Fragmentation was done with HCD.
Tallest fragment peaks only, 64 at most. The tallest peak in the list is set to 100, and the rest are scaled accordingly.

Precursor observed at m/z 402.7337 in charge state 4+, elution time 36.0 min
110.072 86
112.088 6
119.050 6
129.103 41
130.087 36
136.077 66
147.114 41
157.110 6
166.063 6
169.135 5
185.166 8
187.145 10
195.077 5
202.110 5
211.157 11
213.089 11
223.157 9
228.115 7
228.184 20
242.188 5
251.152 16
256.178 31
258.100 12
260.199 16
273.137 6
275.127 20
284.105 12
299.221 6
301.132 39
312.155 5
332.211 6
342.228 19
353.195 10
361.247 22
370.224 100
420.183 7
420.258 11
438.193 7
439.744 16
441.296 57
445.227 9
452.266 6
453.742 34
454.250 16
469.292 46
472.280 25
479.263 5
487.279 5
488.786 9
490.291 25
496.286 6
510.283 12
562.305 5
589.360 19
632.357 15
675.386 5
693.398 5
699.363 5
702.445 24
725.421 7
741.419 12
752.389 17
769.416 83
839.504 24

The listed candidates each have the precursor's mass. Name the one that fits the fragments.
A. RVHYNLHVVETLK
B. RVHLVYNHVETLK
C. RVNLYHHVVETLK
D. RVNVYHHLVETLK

Chosen: D (RVNVYHHLVETLK).

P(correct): 0.99
Assignments: {"imm(H)": 110.072, "imm(R-NH3)": 112.088, "y1-H2O": 129.103, "y1-NH3": 130.087, "imm(Y)": 136.077, "y1": 147.114, "int HL-CO": 223.157, "a2": 228.184, "y2-H2O": 242.188, "int HL": 251.152, "b2": 256.178, "y2": 260.199, "int YH-CO": 273.137, "int HH": 275.127, "int YH": 301.132, "a3": 342.228, "b3-NH3": 353.195, "y3": 361.247, "b3": 370.224, "y7^2": 420.258, "int YHH": 438.193, "a4": 441.296, "b7-NH3^2": 445.227, "b4-NH3": 452.266, "b7^2": 453.742, "b4": 469.292, "y4-H2O": 472.280, "int HLVE": 479.263, "int HHLV": 487.279, "y8^2": 488.786, "y4": 490.291, "b8^2": 510.283, "y5": 589.360, "b5": 632.357, "y6": 702.445, "a6": 741.419, "b6-NH3": 752.389, "b6": 769.416, "y7": 839.504}